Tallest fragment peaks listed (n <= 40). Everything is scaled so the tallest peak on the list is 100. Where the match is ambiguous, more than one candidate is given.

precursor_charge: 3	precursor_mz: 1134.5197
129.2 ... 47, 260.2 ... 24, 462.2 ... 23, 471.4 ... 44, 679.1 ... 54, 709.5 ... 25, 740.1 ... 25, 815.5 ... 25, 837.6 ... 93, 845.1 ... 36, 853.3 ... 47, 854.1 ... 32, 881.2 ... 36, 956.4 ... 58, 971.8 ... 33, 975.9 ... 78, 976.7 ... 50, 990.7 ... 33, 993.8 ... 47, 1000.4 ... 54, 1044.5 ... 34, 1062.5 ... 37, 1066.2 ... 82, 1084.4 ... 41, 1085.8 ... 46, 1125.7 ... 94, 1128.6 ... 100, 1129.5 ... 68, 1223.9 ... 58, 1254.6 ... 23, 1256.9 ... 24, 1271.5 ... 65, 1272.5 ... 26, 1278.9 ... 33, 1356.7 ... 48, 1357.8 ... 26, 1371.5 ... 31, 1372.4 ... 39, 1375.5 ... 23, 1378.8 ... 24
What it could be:
- NQDHSASSEPSMPTTASPGYPNTPEKLDSDLK, 0.90
Modified residues: none; Formula: C142H221N39O56S; Precursor mass error: +0.2 ppm; Explained intensity: 42%; Bonds covered: 10 of 31; Protein: Uncharacterized protein (Acer2, Q9CWF9); Residues: 13-44; Organism: Mus musculus; Neutral mass: 3400.537 Da
Matched peaks:
129.2 → y1-H2O
260.2 → y2
462.2 → y4
679.1 → y12++ or y19+++
740.1 → b7
837.6 → y15++
881.2 → y16++
956.4 → b9
1044.5 → y9
1066.2 → y20++
1223.9 → y23++
1254.6 → b12-NH3
1271.5 → b12
1272.5 → b12 M+1
1356.7 → y12
1357.8 → y12 M+1
1375.5 → y26++

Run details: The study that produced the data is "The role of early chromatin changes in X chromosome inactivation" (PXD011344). Species of origin: Mus musculus. Sample details: strain: TX1072 female embryonic stem cell line or derived clone; material: embryonic stem cell nuclear extract; extract: anti-FLAG immunoprecipitation, on-bead digest. Proteins were digested with trypsin. Measured on Orbitrap Fusion (HCD). Fragment masses are of low resolution, good to about 0.5 m/z.